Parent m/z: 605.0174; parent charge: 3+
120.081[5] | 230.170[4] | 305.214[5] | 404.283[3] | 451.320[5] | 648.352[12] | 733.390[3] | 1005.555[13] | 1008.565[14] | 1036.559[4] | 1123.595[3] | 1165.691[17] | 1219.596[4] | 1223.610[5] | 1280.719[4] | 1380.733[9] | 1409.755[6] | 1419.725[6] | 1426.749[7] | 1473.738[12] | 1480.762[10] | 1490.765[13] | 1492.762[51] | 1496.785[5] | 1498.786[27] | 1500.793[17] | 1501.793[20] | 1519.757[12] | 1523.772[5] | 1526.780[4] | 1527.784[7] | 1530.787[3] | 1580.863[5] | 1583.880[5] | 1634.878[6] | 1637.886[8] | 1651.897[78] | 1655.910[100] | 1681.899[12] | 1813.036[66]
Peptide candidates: none found

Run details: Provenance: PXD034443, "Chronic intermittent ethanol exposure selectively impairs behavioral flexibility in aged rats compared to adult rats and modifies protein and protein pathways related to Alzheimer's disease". Sample source (organism): Rattus norvegicus. The protease here was trypsin. Spectra were acquired on Q Exactive HF.